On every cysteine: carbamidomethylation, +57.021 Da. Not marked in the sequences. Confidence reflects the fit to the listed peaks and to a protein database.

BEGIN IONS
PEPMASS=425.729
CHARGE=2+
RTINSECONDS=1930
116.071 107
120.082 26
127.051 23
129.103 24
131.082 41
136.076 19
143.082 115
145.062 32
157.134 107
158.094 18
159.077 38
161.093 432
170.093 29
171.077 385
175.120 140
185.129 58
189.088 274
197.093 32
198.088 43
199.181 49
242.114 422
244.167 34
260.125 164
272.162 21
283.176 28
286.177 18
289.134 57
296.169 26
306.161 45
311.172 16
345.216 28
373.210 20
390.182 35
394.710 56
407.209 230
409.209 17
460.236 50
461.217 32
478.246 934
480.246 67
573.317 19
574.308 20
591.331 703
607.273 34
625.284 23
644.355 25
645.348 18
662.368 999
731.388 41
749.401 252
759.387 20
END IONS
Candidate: TSALATMR (confidence 98%)
Modifications: none; Formula: C34H63N11O12S; Intensity explained: 88%; Neutral mass: 849.443 Da; Order not fixed by the main ion series: none
Annotation:
internal SA-CO 131.082
internal AL-CO 157.134
y1-NH3 158.094
internal SA 159.077
a2 161.093
b2-H2O 171.077
y1 175.120
internal AL 185.129
b2 189.088
b3-H2O 242.114
b3 260.125
internal SAL 272.162
internal LAT 286.177
y2-NH3 289.134
y5++ 296.169
y2 306.161
a4 345.216
b4 373.210
y3-NH3 390.182
y3 407.209
y4-H2O 460.236
y4-NH3 461.217
y4 478.246
y5-H2O 573.317
y5-NH3 574.308
y5 591.331
y6-H2O 644.355
y6-NH3 645.348
y6 662.368
y7-H2O 731.388
y7 749.401

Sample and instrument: Species of origin: Homo sapiens. Fragmentation = HCD.